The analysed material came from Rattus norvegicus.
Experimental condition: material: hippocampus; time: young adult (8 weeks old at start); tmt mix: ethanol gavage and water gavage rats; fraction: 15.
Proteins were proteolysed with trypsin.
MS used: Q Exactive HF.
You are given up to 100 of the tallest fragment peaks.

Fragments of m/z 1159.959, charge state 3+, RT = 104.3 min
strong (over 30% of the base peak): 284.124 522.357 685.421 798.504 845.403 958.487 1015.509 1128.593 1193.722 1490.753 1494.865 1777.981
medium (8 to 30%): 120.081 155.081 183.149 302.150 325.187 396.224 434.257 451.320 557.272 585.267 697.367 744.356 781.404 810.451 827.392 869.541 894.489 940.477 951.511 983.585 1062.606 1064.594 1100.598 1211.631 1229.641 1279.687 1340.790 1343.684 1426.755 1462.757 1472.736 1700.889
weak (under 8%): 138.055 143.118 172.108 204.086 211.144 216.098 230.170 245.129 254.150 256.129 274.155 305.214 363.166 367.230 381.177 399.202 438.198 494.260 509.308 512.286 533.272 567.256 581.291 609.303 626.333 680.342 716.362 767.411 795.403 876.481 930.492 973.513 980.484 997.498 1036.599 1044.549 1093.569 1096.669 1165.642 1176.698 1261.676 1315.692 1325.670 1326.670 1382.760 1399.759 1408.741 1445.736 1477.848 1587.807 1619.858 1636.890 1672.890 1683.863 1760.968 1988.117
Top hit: (+304.21)-EM(+15.99)YTLGITNFPIPGEPGFPLNAIYAK(+304.21), almost certain
Intensity explained: 88%; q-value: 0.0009
Ions assigned:
120.081  immonium F
155.081  int(PG)
183.149  int(PI-28)
211.144  int(PI)
216.098  int(TN)
245.129  int(FP)
284.124  int(PGE)
302.150  int(PGF)
305.214  cleaved tag
325.187  int(PLN)
363.166  int(TNF)
381.177  int(PGEP)
396.224  int(PLNA)
399.202  int(PGFP)
434.257  b1
438.198  int(PGEPG)
451.320  y1
494.260  int(PIPGE)
509.308  int(PLNAI)
512.286  int(PGFPL)
522.357  y2
581.291  b2
585.267  int(PGEPGF)
626.333  int(PGFPLN)
685.421  y3
716.362  a3
744.356  b3
781.404  b4-64
798.504  y4
827.392  b4-18
845.403  b4
869.541  y5
894.489  b5-64
930.492  a5
940.477  b5-18
951.511  b6-64
958.487  b5
983.585  y6
997.498  b6-18
1015.509  b6
1064.594  b7-64
1096.669  y7
1100.598  a7
1128.593  b7
1165.642  b8-64
1176.698  y8-17
1193.722  y8
1211.631  b8-18
1229.641  b8
1279.687  b9-64
1315.692  a9
1325.670  b9-18
1340.790  y9
1343.684  b9
1426.755  b10-64
1462.757  a10
1472.736  b10-18
1477.848  y11-17
1490.753  b10
1494.865  y11
1587.807  b11
1636.890  b12-64
1672.890  a12
1683.863  b12-17
1700.889  b12
1760.968  y14-17
1777.981  y14
1988.117  y16